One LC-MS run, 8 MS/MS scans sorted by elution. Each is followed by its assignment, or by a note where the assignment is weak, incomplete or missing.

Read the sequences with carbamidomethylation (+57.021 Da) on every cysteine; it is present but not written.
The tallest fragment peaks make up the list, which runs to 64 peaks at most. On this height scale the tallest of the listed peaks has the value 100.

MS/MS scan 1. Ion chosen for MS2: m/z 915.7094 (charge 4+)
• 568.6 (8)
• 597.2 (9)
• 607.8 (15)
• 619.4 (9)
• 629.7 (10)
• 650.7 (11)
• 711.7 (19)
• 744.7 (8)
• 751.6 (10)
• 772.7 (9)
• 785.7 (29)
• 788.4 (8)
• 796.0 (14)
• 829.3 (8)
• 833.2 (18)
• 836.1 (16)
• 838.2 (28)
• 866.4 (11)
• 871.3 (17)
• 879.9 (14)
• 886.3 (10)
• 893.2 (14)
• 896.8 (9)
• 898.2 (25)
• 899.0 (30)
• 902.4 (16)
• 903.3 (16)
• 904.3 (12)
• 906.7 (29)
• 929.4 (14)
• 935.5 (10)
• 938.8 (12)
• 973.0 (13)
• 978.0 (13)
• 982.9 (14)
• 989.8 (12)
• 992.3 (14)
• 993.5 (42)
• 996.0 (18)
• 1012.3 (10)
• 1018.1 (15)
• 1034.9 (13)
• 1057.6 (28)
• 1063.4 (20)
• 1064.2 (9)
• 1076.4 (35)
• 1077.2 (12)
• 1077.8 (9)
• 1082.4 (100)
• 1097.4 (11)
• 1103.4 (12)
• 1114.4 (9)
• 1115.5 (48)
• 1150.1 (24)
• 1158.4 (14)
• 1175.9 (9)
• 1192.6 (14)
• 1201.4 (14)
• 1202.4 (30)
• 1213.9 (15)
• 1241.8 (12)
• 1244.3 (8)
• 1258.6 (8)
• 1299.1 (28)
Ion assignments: 785.7 -> y7; 899.0 -> y8; 993.5 -> y18(2+); 1158.4 -> y21(2+); 1082.4 -> y30(3+)
Putative IDs:
- SGTAVGAELTHSFSSNENSLTFGTQHTLDPLTLVK - 90%
Modifications: none | Error: -0.8 ppm | Cleavages seen: 5 of 34 | Neutral mass: 3658.808 Da

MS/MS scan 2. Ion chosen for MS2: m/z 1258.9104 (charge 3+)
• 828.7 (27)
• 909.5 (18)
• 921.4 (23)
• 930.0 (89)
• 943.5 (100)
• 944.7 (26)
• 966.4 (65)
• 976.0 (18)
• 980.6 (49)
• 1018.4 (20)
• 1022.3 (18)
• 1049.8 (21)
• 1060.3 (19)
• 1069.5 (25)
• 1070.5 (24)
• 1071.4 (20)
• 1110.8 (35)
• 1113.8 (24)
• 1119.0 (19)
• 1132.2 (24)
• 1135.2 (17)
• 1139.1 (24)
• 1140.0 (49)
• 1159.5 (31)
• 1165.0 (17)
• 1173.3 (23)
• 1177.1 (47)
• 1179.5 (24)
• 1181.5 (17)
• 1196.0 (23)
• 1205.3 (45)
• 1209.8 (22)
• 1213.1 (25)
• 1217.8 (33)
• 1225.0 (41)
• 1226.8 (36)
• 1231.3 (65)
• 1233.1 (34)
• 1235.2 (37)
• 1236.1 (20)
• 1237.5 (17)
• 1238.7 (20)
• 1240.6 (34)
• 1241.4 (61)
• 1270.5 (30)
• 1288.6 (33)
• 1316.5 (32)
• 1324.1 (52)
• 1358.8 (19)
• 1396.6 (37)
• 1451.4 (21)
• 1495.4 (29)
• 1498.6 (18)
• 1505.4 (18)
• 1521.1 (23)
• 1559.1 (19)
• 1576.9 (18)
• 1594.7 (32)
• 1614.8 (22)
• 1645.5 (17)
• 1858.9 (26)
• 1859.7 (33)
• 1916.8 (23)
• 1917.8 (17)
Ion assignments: 966.4 -> y8; 1576.9 -> y13; 1858.9 -> y16; 930.0 -> y16(2+); 980.6 -> y17(2+); 1139.1 -> y20(2+); 1196.0 -> y21(2+); 1559.1 -> y29(2+); 1498.6 -> b15; 1916.8 -> b19; 1231.3 -> b24(2+); 1594.7 -> b30(2+); 1069.5 -> b11-H2O; 1288.6 -> y23(2+) or b25(2+); 1917.8 -> b19 13C
Putative IDs:
- ANCPQSGGNSNLANLDTTTPNAFDNAYYTNLLSQK - 60%
Neutral mass: 3773.709 Da

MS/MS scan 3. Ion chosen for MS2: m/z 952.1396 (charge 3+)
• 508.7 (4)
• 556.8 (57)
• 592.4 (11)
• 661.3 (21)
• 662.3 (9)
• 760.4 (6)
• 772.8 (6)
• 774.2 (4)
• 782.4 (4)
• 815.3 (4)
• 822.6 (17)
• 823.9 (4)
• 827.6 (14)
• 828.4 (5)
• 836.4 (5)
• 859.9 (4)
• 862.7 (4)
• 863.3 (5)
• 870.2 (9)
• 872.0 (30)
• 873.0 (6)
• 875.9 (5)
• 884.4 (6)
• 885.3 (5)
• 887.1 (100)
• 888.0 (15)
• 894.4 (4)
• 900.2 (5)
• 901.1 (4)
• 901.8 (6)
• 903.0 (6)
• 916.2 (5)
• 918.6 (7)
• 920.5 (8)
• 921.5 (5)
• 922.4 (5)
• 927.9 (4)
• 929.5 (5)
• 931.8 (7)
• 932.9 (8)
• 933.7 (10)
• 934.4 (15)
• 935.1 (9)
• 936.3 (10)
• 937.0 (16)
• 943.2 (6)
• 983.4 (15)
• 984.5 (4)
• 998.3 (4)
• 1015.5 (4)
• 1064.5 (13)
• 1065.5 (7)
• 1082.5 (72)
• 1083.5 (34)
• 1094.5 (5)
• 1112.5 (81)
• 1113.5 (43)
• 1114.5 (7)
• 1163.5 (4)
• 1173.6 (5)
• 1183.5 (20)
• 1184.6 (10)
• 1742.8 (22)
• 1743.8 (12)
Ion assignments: 1015.5 -> y9; 1112.5 -> y10; 556.8 -> y10(2+); 1183.5 -> y11; 592.4 -> y11(2+); 887.1 -> y16(2+); 936.3 -> y17(2+); 884.4 -> b8; 983.4 -> b9; 1082.5 -> b10; 836.4 -> b15(2+); 1742.8 -> b16; 872.0 -> b16(2+); 920.5 -> b17(2+); 998.3 -> y9-NH3; 1094.5 -> y10-H2O; 1064.5 -> b10-H2O; 827.6 -> b15-H2O(2+); 984.5 -> b9 13C; 1083.5 -> b10 13C; 1113.5 -> y10 13C; 1184.6 -> y11 13C; 1743.8 -> b16 13C
Putative IDs:
- IQTPTDEVVVPYDTLAPPPEDLDAMK - 90%
Modifications: none | Error: -0.8 ppm | Cleavages seen: 6 of 25 | Neutral mass: 2853.397 Da

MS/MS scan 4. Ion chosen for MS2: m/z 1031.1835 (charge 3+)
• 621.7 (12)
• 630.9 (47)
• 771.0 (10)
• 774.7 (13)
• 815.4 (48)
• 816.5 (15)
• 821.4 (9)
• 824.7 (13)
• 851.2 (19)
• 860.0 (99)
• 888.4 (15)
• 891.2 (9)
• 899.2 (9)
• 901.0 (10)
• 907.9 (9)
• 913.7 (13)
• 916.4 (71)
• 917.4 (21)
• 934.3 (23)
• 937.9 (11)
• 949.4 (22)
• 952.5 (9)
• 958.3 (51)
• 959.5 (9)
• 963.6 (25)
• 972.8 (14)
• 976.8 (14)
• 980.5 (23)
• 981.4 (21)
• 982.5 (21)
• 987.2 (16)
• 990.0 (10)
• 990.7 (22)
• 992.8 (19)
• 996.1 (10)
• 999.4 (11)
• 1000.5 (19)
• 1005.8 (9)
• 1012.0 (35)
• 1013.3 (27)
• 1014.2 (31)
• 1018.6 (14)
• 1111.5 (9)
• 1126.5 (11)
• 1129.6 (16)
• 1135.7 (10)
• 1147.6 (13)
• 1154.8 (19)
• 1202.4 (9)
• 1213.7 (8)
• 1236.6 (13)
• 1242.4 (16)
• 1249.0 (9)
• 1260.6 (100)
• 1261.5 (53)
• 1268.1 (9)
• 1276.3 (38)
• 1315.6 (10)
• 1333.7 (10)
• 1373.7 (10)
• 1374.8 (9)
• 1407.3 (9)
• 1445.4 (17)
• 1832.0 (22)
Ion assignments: 934.3 -> y8; 1260.6 -> y12; 630.9 -> y12(2+); 1373.7 -> y13; 1276.3 -> y24(2+); 1147.6 -> b11; 1333.7 -> b12; 774.7 -> b15(2+); 824.7 -> b16(2+); 860.0 -> b17(2+); 1832.0 -> b18; 1000.5 -> b20(2+); 1129.6 -> b11-H2O; 1315.6 -> b12-H2O; 815.4 -> b16-H2O(2+); 1261.5 -> y12 13C; 1374.8 -> y13 13C
Putative IDs:
- VGGTIIYDNTLWGGTVALPAGTPMSDLDTR - 60%
Neutral mass: 3090.529 Da

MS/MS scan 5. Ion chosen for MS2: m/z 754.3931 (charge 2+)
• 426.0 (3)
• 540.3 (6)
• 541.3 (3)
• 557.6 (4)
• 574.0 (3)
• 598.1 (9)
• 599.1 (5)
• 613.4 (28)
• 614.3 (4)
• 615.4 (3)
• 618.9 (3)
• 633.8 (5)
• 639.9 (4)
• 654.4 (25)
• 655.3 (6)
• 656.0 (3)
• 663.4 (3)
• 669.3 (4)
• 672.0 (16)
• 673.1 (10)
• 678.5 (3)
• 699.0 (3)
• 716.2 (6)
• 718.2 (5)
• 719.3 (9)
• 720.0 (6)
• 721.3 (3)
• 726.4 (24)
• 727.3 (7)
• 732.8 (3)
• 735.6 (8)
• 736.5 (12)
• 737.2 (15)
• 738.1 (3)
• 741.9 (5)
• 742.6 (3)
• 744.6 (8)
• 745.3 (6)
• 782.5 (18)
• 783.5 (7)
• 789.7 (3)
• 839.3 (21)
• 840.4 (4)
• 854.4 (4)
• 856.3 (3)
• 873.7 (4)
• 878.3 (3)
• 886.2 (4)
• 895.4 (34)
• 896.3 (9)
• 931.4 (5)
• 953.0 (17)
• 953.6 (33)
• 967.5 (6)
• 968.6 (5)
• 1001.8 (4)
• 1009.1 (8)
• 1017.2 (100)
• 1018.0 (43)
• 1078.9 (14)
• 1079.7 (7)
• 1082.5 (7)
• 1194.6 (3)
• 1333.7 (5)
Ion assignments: 613.4 -> y5; 726.4 -> y6; 967.5 -> y8; 1082.5 -> y9; 426.0 -> b3; 669.3 -> b5; 782.5 -> b6; 895.4 -> b7; 1333.7 -> b11; 745.3 -> precursor-H2O(2+); 614.3 -> y5 13C; 727.3 -> y6 13C; 783.5 -> b6 13C; 896.3 -> b7 13C
Putative IDs:
- DYFDQILPDIIR - 99%
Modifications: none | Error: -0.1 ppm | Cleavages seen: 6 of 11 | Neutral mass: 1506.772 Da

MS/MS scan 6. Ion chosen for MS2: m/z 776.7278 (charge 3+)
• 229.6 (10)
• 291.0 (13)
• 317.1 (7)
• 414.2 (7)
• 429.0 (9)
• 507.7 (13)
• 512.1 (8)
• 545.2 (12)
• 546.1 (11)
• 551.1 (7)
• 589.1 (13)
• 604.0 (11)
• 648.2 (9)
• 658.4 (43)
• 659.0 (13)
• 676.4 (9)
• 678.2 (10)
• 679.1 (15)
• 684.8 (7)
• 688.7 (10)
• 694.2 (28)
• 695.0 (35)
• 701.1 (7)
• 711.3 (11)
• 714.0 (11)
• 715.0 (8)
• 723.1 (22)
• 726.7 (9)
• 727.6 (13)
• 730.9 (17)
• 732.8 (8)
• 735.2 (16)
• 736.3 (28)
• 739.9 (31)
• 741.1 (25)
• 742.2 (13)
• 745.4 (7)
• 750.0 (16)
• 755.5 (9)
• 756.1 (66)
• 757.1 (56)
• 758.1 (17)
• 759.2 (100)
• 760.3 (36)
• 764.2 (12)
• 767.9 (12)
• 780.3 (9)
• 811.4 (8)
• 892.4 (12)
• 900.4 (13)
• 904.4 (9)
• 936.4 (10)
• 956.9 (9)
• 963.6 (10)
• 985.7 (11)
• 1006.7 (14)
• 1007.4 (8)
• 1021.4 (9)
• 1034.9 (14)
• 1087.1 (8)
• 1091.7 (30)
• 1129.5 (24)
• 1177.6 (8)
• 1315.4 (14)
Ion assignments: 317.1 -> y3; 545.2 -> y5; 658.4 -> y6; 900.4 -> y8; 936.4 -> y17(2+); 1129.5 -> b10; 1315.4 -> b12; 892.4 -> b16(2+); 956.9 -> b17(2+); 1006.7 -> b18(2+); 1034.9 -> b19(2+); 1091.7 -> b20(2+)
Putative IDs:
- AQAWSDEDLLDALNQLEVGLK - 90%
Modifications: none | Error: -1.3 ppm | Cleavages seen: 10 of 20 | Neutral mass: 2327.162 Da

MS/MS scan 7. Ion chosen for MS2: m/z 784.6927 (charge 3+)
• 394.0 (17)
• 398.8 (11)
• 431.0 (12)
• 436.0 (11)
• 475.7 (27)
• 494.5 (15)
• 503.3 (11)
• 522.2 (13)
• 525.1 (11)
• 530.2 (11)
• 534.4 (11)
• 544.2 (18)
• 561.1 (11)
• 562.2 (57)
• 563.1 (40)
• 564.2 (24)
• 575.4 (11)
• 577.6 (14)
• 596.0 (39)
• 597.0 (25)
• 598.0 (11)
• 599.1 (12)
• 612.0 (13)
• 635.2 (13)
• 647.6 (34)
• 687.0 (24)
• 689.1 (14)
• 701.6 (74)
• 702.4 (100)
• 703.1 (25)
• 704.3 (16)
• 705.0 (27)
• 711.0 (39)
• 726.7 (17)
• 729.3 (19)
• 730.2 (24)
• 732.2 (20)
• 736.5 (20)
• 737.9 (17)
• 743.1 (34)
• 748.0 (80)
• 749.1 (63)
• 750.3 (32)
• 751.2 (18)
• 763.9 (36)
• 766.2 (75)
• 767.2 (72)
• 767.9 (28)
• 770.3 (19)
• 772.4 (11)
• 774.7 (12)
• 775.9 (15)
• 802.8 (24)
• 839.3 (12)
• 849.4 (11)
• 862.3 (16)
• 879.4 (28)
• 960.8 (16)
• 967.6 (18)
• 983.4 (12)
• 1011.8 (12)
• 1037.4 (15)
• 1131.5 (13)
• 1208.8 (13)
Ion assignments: 562.2 -> y5; 879.4 -> y8; 475.7 -> y9(2+); 1131.5 -> b10; 701.6 -> b13(2+); 766.2 -> b15(2+); 839.3 -> b16(2+); 544.2 -> y5-H2O; 732.2 -> b7-H2O
Putative IDs:
- DYADLTAYFAEAAAGFLNDADK - 90%
Modifications: none | Error: -1.3 ppm | Cleavages seen: 6 of 21 | Neutral mass: 2351.056 Da

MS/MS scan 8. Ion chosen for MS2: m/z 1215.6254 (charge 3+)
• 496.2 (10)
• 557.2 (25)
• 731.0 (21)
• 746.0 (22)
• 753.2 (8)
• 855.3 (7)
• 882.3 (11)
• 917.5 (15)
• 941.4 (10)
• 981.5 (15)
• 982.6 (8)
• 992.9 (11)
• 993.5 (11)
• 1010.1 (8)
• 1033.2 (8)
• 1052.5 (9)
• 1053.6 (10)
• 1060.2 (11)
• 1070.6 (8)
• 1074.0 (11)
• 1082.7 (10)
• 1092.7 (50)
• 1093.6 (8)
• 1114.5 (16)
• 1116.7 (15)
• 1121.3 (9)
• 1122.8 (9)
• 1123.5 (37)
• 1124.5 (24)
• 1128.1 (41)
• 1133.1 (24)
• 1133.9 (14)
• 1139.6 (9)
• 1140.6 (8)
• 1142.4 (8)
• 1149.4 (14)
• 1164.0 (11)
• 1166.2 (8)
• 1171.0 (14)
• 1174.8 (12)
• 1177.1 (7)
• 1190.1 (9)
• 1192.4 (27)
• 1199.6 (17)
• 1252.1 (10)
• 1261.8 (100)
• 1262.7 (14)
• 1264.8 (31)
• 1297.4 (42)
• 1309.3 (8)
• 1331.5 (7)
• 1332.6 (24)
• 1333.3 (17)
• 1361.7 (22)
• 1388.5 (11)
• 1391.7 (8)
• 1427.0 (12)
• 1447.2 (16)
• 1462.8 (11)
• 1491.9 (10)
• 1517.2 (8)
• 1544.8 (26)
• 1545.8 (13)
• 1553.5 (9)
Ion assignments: 746.0 -> y13(2+); 993.5 -> y18(2+); 1092.7 -> y20(2+); 1128.1 -> y21(2+); 1164.0 -> y22(2+); 1261.8 -> y24(2+); 1297.4 -> y25(2+); 1332.6 -> y26(2+); 1447.2 -> y28(2+); 1544.8 -> y30(2+); 557.2 -> b5; 753.2 -> b7; 882.3 -> b8; 981.5 -> b9; 1052.5 -> b10; 1123.5 -> b11; 1192.4 -> b24(2+); 982.6 -> b9 13C; 1124.5 -> b11 13C
Putative IDs:
- (ac)-AEENAPVEVAAPVAAPTPVLGEPMDLMTALQLVMK - 90%
Modifications: acetylation on the N-terminus | Error: -0.2 ppm | Cleavages seen: 12 of 34 | Neutral mass: 3643.854 Da

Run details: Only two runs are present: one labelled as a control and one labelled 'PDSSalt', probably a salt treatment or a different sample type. The enzyme used for digestion was trypsin. The peptide ions were fragmented by CID. The fragment scans are low resolution (about ±0.5 m/z).